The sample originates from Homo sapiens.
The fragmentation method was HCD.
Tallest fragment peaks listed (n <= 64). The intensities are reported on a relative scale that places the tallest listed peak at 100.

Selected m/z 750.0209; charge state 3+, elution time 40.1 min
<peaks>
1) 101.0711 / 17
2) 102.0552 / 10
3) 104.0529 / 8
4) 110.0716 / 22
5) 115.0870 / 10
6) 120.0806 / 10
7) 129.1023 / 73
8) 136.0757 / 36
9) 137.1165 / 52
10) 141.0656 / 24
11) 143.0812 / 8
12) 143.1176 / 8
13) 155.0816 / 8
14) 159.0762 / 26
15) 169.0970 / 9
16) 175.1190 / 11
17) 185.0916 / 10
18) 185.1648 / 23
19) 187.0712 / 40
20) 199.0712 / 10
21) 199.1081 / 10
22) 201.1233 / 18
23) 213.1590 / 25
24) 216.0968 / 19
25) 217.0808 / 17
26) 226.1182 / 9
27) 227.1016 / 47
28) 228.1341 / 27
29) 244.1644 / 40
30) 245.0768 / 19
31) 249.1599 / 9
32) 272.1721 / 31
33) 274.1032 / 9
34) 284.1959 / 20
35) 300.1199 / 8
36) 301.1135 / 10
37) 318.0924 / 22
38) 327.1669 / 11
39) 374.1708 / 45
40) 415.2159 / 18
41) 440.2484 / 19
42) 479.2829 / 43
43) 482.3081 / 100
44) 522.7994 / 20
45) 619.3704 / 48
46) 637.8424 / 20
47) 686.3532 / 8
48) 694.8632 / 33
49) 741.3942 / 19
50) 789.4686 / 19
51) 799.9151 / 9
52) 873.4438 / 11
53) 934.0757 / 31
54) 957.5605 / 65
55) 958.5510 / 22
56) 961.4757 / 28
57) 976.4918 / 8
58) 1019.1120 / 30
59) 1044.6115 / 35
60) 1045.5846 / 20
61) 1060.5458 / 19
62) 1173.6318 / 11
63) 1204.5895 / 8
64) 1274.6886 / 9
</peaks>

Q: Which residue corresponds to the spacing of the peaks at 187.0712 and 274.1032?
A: The step is 87.0320; serine (S) has residue mass 87.0320 and matches it.

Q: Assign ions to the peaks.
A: 175.1190 [y(1) +R]; 272.1721 [y(2) +P]; 482.3081 [y(4) +PL]; 619.3704 [y(5) +H]; 789.4686 [y(7) +GL]; 957.5605 [y(9) +PA]; 479.2829 [y(9)^2]; 1044.6115 [y(10) +S]; 522.7994 [y(10)^2]; 1173.6318 [y(11) +E]; 1274.6886 [y(12) +T]; 637.8424 [y(12)^2]; 694.8632 [y(13)^2 +N]; 187.0712 [b(2) +AD]; 274.1032 [b(3) +S]; 686.3532 [y(13)-NH3^2]; 799.9151 [y(15)-NH3^2]; 159.0762 [a(2)]; 226.1182 [int. PAG]; 318.0924 [int. DSD]; 102.0552 [Imm-E]; 110.0716 [Imm-H]

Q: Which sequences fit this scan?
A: ADSDDENLNTESPAGLHPLPR
Reliability: very high

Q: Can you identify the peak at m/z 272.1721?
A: Peak at m/z 272.1721, assigned y(2): the last 2 residues (PR), charge 1+.